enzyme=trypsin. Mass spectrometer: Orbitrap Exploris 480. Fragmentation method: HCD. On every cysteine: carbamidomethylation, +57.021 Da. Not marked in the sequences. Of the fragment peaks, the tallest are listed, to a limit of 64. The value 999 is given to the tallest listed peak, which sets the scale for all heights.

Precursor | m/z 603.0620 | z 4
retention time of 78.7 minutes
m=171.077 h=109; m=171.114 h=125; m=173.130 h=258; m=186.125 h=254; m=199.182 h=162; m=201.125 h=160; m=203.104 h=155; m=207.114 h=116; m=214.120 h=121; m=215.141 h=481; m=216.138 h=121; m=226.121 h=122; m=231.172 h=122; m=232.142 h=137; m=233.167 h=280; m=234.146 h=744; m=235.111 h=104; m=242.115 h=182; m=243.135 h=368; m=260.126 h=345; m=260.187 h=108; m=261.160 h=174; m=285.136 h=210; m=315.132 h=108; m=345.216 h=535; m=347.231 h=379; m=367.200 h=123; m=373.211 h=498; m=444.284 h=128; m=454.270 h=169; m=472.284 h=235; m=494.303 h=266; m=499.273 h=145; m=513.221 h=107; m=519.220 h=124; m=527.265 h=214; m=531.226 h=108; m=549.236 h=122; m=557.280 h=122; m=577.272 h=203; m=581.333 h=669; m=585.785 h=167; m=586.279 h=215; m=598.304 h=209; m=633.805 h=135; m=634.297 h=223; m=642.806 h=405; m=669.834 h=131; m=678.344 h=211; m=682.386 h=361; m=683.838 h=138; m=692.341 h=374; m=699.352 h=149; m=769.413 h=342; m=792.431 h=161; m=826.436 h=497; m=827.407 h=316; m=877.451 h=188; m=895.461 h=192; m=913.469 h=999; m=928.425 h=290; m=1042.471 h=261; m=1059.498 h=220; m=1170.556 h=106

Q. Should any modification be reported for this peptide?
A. No, none.

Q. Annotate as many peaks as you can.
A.
  234.15 y(2)
  347.23 y(3)
  494.30 y(4)
  581.33 y(5)
  682.39 y(6)
  769.41 y(7)
  826.44 y(8)
  913.47 y(9)
  243.14 b(2)
  527.27 b(4)
  598.30 b(5)
  699.35 b(6)
  928.43 b(8)
  1042.47 b(9)
  1170.56 b(10)
  585.79 b(10)++
  642.81 b(11)++
  692.34 b(12)++
  216.14 y(2)-H2O
  895.46 y(9)-H2O
  513.22 b(9)-NH3++
  577.27 b(10)-NH3++
  633.81 b(11)-H2O++
  634.30 b(11)-NH3++
  215.14 a(2)
  499.27 a(4)
  173.13 internal-LS-CO
  186.13 internal-NV-CO
  201.13 internal-LS
  207.11 internal-SF-CO
  214.12 internal-NV
  233.17 internal-FI-CO
  235.11 internal-SF
  261.16 internal-FI
  285.14 internal-FH

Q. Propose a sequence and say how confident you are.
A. LEFHATNDNKNVLSGSTSFISK (0.99)

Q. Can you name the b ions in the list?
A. b2, b4, b5, b6, b8, b9, b10, b11 and b12.

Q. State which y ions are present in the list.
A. y2, y3, y4, y5, y6, y7, y8 and y9.

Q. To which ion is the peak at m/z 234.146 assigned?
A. m/z: 234.146 | Ion: y(2) | Description: the last 2 residues (SK), charge 1+

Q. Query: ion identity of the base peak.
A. The ion y(9) accounts for m/z 913.469: the last 9 residues (SGSTSFISK), charge 1+.